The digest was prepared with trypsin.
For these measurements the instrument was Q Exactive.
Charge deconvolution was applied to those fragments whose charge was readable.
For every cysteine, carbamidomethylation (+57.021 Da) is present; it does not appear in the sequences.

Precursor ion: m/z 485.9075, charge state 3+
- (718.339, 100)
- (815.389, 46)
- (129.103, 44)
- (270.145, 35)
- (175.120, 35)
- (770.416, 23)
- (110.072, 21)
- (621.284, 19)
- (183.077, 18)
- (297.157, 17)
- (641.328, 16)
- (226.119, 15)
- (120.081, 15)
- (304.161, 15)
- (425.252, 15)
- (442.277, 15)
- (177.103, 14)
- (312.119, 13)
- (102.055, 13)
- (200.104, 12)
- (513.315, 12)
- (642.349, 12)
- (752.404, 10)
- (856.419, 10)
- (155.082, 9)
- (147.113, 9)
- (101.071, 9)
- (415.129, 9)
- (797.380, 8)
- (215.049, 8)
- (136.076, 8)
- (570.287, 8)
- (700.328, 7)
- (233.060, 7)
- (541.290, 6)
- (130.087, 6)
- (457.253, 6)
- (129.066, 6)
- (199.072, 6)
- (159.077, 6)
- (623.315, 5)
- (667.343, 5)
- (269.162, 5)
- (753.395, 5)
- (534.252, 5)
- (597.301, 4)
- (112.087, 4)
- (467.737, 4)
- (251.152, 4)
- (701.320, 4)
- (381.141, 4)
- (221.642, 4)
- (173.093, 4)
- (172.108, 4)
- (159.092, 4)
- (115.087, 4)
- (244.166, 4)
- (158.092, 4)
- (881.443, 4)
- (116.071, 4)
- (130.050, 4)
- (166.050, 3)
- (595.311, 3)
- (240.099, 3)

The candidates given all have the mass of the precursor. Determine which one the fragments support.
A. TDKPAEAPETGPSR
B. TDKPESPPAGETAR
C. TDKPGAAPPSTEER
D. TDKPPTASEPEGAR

Selected: C, TDKPGAAPPSTEER.

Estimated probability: 99%
Assigned peaks: 718.339 -> y6, 815.389 -> y7, 175.120 -> y1, 621.284 -> y5, 297.157 -> int(PGAA), 641.328 -> b7, 226.119 -> int(PGA), 304.161 -> y2, 102.055 -> imm. E, 200.104 -> int(GAA), 797.380 -> y7-H2O, 570.287 -> b6, 700.328 -> y6-H2O, 199.072 -> b2-H2O, 623.315 -> b7-H2O, 534.252 -> y4, 112.087 -> imm. R-NH3, 701.320 -> y6-NH3, 173.093 -> b3++, 158.092 -> y1-NH3